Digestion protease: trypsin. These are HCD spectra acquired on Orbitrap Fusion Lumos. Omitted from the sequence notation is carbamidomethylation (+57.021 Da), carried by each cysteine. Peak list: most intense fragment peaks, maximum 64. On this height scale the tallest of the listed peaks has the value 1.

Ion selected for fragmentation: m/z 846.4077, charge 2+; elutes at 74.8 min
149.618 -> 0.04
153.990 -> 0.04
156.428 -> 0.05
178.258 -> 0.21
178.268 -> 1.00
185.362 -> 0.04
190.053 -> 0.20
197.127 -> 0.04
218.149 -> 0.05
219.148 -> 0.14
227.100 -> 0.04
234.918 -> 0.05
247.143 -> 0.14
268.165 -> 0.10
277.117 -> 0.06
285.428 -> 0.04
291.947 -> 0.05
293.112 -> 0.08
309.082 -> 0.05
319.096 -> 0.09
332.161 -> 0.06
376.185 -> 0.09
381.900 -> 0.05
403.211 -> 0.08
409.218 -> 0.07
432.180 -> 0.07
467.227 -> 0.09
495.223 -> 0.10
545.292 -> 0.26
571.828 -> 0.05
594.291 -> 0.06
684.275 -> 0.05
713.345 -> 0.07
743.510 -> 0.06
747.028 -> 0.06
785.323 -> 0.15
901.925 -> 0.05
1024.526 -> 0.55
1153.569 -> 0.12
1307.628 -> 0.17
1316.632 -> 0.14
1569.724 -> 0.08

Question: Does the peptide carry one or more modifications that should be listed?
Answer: No, none to report.

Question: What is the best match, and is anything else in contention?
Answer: VFEYEPTIFYPMR, probability 99%

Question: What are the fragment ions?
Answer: a2 219.15 | b2 247.14 | b3 376.19 | y3 403.21 | y5 713.35 | y8 1024.53 | y9 1153.57 | y10 1316.63

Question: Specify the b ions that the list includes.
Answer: b2 and b3.

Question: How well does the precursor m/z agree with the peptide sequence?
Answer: The calculated m/z comes out at 846.4105, for an error of -3.3 ppm.

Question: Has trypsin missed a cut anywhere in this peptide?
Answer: No.

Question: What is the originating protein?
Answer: YjeF N-terminal domain-containing protein 3 (YJEFN3, A0A2I3MDI3, Papio anubis), residues 92 to 104.